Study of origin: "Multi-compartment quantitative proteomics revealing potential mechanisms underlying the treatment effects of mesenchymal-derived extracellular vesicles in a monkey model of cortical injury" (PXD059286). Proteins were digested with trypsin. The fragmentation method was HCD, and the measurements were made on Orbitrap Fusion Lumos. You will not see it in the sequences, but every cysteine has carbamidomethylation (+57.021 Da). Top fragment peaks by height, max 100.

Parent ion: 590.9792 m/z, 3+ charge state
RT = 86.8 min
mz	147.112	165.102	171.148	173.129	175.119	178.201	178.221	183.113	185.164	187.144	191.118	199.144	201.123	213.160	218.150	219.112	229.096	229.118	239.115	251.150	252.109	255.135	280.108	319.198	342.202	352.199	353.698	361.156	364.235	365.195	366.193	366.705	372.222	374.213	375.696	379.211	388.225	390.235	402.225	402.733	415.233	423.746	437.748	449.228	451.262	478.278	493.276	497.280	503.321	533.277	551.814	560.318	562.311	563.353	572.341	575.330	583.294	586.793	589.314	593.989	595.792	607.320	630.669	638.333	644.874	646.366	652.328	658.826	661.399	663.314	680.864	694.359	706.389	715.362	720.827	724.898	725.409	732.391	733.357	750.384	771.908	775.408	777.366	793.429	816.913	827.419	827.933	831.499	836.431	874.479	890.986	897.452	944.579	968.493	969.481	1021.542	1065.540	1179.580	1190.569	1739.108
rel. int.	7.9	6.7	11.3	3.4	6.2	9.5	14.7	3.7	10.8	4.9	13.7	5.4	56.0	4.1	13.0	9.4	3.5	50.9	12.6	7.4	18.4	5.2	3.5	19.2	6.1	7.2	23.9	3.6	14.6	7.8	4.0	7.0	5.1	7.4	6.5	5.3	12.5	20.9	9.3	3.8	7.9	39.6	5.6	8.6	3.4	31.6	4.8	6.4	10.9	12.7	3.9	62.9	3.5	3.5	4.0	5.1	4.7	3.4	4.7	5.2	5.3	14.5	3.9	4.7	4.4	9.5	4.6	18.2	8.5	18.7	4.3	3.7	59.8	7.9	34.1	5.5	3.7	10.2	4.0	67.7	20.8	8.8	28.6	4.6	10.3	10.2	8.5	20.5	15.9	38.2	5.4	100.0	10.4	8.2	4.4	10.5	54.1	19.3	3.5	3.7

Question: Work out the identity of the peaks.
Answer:
147.112 → y1+
218.150 → y2+
319.198 → y3+
390.235 → y4+
503.321 → y5+
750.384 → y7+
375.696 → y7++
897.452 → y8+
449.228 → y8++
968.493 → y9+
1065.540 → y10+
533.277 → y10++
1179.580 → y11+
658.826 → y12++
715.362 → y13++
771.908 → y14++
836.431 → y15++
229.118 → b2+
342.202 → b3+
706.389 → b6+
353.698 → b6++
402.225 → b7++
874.479 → b8+
437.748 → b8++
1021.542 → b9+
372.222 → y4-H2O+
572.341 → y6-H2O+
733.357 → y7-NH3+
827.419 → y15-H2O++
201.123 → a2+
191.118 → AF-CO internal
219.112 → AF internal
251.150 → LH internal
252.109 → HN internal
361.156 → CSL internal
364.235 → LLH internal
365.195 → LHN internal
478.278 → LLHN internal
493.276 → ELLH internal

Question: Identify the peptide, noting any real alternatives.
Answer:
#1 VELLHNPAFCSLATAK, probability 0.99

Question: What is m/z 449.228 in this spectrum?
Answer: m/z 449.228 = y8++; the last 8 residues (FCSLATAK), charge 2+.

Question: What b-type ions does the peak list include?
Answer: b2, b3, b6, b7, b8 and b9.